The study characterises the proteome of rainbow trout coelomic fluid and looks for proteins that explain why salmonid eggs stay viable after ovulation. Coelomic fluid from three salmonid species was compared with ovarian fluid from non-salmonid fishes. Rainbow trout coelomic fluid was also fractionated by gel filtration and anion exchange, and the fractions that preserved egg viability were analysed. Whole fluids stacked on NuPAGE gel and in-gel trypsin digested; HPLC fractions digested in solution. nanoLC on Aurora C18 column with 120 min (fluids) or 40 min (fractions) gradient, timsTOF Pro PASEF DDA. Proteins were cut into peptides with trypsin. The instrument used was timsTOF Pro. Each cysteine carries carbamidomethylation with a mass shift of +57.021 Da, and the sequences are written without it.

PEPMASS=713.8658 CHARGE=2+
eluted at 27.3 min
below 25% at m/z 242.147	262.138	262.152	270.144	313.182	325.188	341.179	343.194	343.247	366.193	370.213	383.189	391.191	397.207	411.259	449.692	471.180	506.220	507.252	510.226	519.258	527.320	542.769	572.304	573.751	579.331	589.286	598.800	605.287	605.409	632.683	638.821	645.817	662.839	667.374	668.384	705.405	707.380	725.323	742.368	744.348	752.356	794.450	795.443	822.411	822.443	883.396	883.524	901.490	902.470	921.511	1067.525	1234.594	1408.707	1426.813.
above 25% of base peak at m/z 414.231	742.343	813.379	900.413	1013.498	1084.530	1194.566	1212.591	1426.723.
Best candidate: TLQAISAHVDESR [99%]
Molecular formula: C59H99N19O22
Residues whose order the peaks leave open: T1-L2, S12-R13
Matched peaks: 262.15 (y2 +SR), 391.19 (y3 +E), 506.22 (y4 +D), 605.29 (y5 +V), 742.34 (y6 +H), 813.38 (y7 +A), 900.41 (y8 +S), 1013.50 (y9 +I), 507.25 (y9²⁺), 1084.53 (y10 +A), 542.77 (y10²⁺), 1212.59 (y11 +Q), 343.19 (b3 +TLQ), 414.23 (b4 +A), 527.32 (b5 +I), 822.44 (b8 +SAH), 921.51 (b9 +V), 725.32 (y6-NH3), 883.40 (y8-NH3), 1194.57 (y11-H2O), 325.19 (b3-H2O), 397.21 (b4-NH3), 667.37 (b7-H2O), 1234.59 (b12-H2O), 794.45 (a8), 1426.72 (parent), 242.15 (internal LQ)